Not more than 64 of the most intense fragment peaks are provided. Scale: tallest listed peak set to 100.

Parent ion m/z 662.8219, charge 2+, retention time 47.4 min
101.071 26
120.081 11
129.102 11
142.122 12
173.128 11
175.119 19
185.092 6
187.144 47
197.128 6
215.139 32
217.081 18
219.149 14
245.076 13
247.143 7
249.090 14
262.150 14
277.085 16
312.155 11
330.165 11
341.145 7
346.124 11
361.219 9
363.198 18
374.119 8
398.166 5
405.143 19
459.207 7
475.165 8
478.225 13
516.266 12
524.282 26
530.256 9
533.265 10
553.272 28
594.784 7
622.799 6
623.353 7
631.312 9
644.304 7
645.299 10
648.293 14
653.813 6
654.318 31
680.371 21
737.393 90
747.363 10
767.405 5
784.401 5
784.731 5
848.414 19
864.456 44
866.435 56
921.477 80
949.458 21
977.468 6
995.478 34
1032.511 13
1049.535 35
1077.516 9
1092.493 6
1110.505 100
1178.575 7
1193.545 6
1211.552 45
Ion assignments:
175.119	y1
187.144	a2
197.128	b2-H2O
215.139	b2
217.081	internal-TD
245.076	internal-DE
262.150	y2
312.155	b3-H2O
330.165	b3
346.124	internal-TDE
361.219	y3
374.119	internal-DEE
459.207	b4
475.165	internal-TDEE
524.282	y4
623.353	y5
653.813	precursor-H2O^2+
680.371	y6
737.393	y7
866.435	y8
977.468	y9-H2O
995.478	y9
1092.493	y10-H2O
1110.505	y10
1193.545	y11-H2O
1211.552	y11
Proposed sequence: ITDEEGGVYVSR
Confidence in the match: very strong
Share of listed intensity explained: 51%
Cleavages seen: 11 of 11
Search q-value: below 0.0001
Observed mass: 1323.629 Da
Order not shown by the fragments: none
Likely interfering peptide: M[Oxidation]EQGPLTGSYAR [z=2] - b2 277.085, b3 405.143, y5 553.272, y6 654.318, y7 767.405, y8 864.456, y9 921.477, y10 1049.535, y11 1178.575

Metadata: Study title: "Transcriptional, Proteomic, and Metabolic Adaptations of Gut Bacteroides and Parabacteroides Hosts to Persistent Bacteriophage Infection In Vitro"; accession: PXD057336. Digestion: trypsin. Recorded with HCD fragmentation (instrument: Orbitrap Exploris 480).